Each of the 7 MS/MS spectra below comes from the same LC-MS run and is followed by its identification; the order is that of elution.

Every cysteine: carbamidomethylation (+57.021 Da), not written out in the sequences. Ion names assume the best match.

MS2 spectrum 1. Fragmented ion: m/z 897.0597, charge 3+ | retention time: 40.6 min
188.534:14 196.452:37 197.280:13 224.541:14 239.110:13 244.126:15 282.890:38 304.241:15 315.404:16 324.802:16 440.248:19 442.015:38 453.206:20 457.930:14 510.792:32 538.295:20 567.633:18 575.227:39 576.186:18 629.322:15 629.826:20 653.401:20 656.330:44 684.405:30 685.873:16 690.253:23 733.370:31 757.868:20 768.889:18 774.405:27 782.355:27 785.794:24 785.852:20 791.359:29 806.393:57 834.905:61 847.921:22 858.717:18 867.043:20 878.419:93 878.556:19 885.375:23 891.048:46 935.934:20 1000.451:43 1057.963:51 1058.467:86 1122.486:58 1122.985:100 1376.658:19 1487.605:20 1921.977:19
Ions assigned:
629.322  y11^2
757.868  y13^2 +PC
806.393  y14^2 +P
834.905  y15^2 +G
878.419  y16^2 +S
935.934  y17^2 +D
1000.451  y18^2 +E
1057.963  y19^2 +D
1122.486  y20^2 +E
791.359  y21^3 +K
575.227  b5
690.253  b6 +D
891.048  precursor-18^3
629.826  y11^2 M+1
1058.467  y19^2 M+1
1122.985  y20^2 M+1
Top hit: DSDKEDEDSGPPCGPISTNERVER [90%]
Formula: C106H169N33O47S
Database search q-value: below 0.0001
Taxon: Sparus aurata
Observed mass: 2688.157 Da

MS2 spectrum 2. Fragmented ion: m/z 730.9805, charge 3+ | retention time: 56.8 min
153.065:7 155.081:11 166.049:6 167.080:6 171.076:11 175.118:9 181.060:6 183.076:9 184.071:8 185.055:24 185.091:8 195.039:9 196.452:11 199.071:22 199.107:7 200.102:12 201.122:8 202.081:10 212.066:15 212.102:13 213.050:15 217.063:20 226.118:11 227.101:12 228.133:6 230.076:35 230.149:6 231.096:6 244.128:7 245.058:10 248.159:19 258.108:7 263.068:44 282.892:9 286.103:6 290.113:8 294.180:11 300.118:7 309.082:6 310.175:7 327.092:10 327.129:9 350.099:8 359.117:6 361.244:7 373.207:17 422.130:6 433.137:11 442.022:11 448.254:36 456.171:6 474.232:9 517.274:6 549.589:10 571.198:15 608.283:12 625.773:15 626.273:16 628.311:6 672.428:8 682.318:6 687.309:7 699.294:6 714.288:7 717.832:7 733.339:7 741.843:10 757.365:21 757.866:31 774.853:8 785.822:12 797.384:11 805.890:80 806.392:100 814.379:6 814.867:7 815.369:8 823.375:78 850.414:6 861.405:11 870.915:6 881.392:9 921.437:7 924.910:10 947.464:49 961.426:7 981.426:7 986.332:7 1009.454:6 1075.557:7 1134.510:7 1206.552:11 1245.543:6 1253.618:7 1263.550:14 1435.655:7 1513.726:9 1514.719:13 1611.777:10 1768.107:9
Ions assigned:
294.180  y2 +FK
448.254  y4 +PG
608.283  y5 +C
850.414  y7 +EL
947.464  y8 +P
474.232  y8^2
1075.557  y9 +K
717.832  y12^2 +DED
774.853  y13^2 +N
823.375  y14^2 +P
981.426  y17^2 +NSD
230.076  b2 +DN
814.379  y14-18^2
814.867  y14-17^2
212.066  b2-18
213.050  b2-17
327.092  b3-17
202.081  a2
300.118  SDP internal
327.129  DPN internal
359.117  NDE internal
456.171  PNDE internal
571.198  PNDED internal
699.294  PNDEDK internal
815.369  y14-17^2 M+1
Top hit: DNNSDPNDEDKPELCPGFK [99%]
Formula: C90H135N25O37S
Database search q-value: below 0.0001
Taxon: Sparus aurata
Observed mass: 2189.920 Da

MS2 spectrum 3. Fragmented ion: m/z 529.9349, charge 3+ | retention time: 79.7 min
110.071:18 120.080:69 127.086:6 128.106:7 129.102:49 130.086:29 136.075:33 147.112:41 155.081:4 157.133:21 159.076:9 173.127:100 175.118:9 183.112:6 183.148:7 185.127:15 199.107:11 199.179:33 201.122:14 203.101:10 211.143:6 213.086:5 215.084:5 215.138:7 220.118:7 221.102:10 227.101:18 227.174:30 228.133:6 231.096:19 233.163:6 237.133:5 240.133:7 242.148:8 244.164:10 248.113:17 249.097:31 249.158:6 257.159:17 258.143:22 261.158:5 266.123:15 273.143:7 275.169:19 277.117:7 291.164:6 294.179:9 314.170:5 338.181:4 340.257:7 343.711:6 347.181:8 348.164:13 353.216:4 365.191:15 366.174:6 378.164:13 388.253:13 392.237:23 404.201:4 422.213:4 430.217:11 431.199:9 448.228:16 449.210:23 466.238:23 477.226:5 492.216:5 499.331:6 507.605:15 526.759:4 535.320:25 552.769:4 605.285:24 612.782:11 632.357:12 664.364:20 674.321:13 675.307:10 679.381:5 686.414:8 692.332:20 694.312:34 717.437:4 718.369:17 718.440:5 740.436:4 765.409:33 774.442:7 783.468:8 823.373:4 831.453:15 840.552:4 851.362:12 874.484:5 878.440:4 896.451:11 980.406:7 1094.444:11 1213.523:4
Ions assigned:
147.112  y1 +K
275.169  y2 +Q
388.253  y3 +L
535.320  y4 +F
664.364  y5 +E
765.409  y6 +T
896.451  y7 +M
266.123  b2 +QH
365.191  b3 +V
466.238  b4 +T
692.332  b6 +PE
823.373  b7 +M
129.102  y1-18
130.086  y1-17
257.159  y2-18
258.143  y2-17
878.440  y7-18
552.769  y9-18^2
248.113  b2-18
249.097  b2-17
347.181  b3-18
348.164  b3-17
448.228  b4-18
449.210  b4-17
273.143  b5-18^2
674.321  b6-18
675.307  b6-17
338.181  HVT internal
378.164  TEF internal
110.071  imm. H
120.080  imm. F
Top hit: QHVTPEMTEFLQK [99%]
Formula: C70H110N18O22S
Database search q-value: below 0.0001
Taxon: Sparus aurata
Observed mass: 1586.783 Da

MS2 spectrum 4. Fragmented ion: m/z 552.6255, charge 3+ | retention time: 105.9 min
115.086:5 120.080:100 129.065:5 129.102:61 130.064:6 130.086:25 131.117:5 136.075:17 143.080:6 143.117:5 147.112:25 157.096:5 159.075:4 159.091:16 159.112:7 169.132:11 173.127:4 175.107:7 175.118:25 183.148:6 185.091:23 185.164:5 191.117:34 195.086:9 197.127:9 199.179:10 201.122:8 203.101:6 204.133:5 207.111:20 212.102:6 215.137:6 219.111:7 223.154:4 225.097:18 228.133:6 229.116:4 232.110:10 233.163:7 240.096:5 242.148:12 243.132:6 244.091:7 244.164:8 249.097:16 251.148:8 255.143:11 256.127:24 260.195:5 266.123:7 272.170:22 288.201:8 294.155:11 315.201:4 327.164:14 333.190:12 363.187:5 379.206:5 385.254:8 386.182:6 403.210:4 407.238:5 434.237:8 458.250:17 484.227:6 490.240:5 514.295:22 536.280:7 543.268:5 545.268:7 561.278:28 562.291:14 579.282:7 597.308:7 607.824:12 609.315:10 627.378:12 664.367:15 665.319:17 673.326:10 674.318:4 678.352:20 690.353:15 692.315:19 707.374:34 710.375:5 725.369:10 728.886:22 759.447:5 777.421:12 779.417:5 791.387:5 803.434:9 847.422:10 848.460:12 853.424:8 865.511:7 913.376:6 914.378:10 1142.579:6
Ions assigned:
147.112  y1 +K
333.190  y2 +W
434.237  y3 +T
562.291  y4 +Q
690.353  y5 +Q
803.434  y6 +L
219.111  b2 +AF
484.227  b4 +QH
597.308  b5 +L
725.369  b6 +Q
363.187  b6^2
853.424  b7 +Q
129.102  y1-18
130.086  y1-17
545.268  y4-17
673.326  y5-17
710.375  y11-18^2
191.117  a2
379.206  QHL internal
120.080  imm. F
159.091  imm. W
Top hit: AFQHLQQLQQTWK [99%]
Formula: C76H114N22O20
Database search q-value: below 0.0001
Taxon: Sparus aurata
Observed mass: 1654.855 Da

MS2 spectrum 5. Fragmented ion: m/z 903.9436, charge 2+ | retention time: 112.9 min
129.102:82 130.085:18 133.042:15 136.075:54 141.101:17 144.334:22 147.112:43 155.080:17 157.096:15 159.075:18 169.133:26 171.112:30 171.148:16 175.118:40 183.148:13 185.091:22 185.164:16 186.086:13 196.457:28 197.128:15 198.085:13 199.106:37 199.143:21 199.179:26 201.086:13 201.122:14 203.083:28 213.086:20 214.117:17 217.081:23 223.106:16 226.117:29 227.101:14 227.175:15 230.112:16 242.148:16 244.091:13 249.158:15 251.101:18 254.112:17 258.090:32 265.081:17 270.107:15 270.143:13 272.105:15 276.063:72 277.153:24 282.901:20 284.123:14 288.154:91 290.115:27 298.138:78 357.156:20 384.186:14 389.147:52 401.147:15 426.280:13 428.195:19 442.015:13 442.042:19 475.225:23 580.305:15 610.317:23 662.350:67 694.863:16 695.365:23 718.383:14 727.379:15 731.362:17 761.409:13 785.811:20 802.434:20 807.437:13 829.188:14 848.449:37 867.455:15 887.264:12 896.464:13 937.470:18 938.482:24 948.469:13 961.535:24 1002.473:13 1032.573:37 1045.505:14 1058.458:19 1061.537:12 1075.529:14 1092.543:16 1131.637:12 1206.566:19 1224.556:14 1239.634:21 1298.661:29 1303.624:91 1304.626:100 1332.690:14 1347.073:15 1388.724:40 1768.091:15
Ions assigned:
147.112  y1 +K
662.350  y6
848.449  y8 +SV
961.535  y9 +L
1032.573  y10 +A
1131.637  y11 +V
1388.724  y13 +PC
694.863  y13^2
203.083  b2 +MA
290.115  b3 +S
129.102  y1-18
130.085  y1-17
272.105  b3-18
401.147  b4-18
133.042  imm. C(cam)
695.365  y13^2 M+1
Top hit: MASEPCVALSVPSSIMK [99%]
Formula: C76H131N19O25S3
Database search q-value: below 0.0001
Taxon: Sparus aurata
Observed mass: 1805.873 Da

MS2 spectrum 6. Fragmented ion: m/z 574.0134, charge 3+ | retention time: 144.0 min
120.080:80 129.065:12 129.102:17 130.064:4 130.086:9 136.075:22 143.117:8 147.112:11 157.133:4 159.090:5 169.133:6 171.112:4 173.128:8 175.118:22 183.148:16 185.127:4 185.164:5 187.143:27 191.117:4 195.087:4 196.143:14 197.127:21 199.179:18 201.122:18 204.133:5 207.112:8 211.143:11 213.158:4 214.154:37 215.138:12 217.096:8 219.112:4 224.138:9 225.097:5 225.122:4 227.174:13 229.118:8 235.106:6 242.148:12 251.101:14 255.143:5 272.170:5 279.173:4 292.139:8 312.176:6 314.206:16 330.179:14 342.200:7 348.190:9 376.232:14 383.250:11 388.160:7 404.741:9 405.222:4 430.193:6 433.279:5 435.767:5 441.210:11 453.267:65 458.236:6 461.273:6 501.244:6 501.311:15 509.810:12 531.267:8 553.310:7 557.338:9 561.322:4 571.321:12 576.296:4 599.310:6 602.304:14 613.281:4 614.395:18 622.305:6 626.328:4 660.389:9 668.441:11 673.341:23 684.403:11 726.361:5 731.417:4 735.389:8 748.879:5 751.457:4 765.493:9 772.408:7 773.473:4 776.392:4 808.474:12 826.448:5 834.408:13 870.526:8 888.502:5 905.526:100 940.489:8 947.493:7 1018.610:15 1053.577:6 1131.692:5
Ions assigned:
175.118  y1 +R
501.311  y4 +NVI
614.395  y5 +I
751.457  y6 +H
376.232  y6^2
808.474  y7 +G
404.741  y7^2
905.526  y8 +P
453.267  y8^2
1018.610  y9 +I
509.810  y9^2
1131.692  y10 +I
242.148  b2 +QI
888.502  y8-17
224.138  b2-18
225.122  b2-17
458.236  b4-18
571.321  b5-18
684.403  b6-18
214.154  a2
173.128  SL-28 internal
183.148  IP-28 internal
185.164  VI-28 internal
195.087  GH internal
199.179  LI-28 internal
201.122  SL internal
207.112  FS-28 internal
211.143  IP internal
213.158  VI internal
217.096  FS-18 internal
227.174  LI internal
235.106  FS internal
292.139  PGH internal
314.206  SLI internal
330.179  IFS-18 internal
348.190  IFS internal
405.222  IPGH internal
461.273  IFSL internal
120.080  imm. F
Top hit: QIFSLIIPGHINVIR [99%]
Formula: C81H134N22O19
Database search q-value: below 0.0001
Taxon: Sparus aurata
Observed mass: 1719.018 Da

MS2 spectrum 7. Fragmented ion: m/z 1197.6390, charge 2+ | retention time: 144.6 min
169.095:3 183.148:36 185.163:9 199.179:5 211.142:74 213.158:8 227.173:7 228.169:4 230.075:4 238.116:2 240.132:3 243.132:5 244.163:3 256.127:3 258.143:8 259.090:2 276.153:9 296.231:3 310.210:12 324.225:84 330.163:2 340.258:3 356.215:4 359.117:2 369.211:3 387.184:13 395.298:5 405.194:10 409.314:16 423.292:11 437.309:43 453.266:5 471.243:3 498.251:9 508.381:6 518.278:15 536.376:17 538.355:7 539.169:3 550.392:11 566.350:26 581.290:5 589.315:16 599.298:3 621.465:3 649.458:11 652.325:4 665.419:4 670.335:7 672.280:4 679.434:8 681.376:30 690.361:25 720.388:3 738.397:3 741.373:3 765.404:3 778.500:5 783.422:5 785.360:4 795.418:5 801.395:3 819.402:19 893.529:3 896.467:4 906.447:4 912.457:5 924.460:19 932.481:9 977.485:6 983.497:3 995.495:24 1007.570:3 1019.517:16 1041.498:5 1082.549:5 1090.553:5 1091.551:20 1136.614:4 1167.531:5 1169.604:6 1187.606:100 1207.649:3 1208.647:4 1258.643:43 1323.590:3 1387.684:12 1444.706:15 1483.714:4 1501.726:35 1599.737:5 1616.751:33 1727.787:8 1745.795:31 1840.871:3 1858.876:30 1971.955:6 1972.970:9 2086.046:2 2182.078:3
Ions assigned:
276.153  y2 +EK
405.194  y3 +E
518.278  y4 +L
589.315  y5 +A
690.361  y6 +T
819.402  y7 +E
932.481  y8 +L
1019.517  y9 +S
1090.553  y10 +A
1187.606  y11 +P
1258.643  y12 +A
1387.684  y13 +E
1444.706  y14 +G
1501.726  y15 +G
1616.751  y16 +D
1745.795  y17 +E
1858.876  y18 +L
1971.955  y19 +L
2182.078  y21 +PL
1091.551  y21^2
213.158  b2 +LV
310.210  b3 +P
423.292  b4 +L
536.376  b5 +L
649.458  b6 +L
778.500  b7 +E
893.529  b8 +D
1007.570  b10 +GG
1136.614  b11 +E
1207.649  b12 +A
258.143  y2-18
387.184  y3-18
801.395  y7-18
1169.604  y11-18
1483.714  y15-18
1599.737  y16-17
1727.787  y17-18
1840.871  y18-18
977.485  y19-18^2
1082.549  y21-18^2
185.163  a2
395.298  a4
508.381  a5
621.465  a6
169.095  AP internal
183.148  PL-28 internal
199.179  LL-28 internal
211.142  PL internal
227.173  LL internal
230.075  DGG internal
238.116  PAS-18 internal
240.132  APA internal
243.132  LE internal
256.127  PAS internal
259.090  EE internal
324.225  PLL internal
330.163  SLE internal
340.258  LLL internal
356.215  LLE internal
359.117  EDGG internal
369.211  PASL internal
437.309  PLLL internal
471.243  LLED internal
498.251  PASLE internal
566.350  PLLLE internal
599.298  PASLET internal
681.376  PLLLED internal
1208.647  b12 M+1
1972.970  y19 M+1
Top hit: LVPLLLEDGGEAPASLETALEEK [99%]
Formula: C106H176N24O38
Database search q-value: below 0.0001
Taxon: Sparus aurata
Observed mass: 2393.263 Da

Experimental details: Species sampled: Sparus aurata. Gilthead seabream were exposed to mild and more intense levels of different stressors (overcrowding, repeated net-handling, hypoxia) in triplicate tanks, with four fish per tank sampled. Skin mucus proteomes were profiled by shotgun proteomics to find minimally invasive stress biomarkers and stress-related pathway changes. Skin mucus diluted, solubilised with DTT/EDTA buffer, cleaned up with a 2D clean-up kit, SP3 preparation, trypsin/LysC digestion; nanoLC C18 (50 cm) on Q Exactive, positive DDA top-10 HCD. Recorded for this sample: material: skin mucus; treatment: repeated net-handling. Proteolysis was carried out with trypsin. The mass spectrometer was Q Exactive.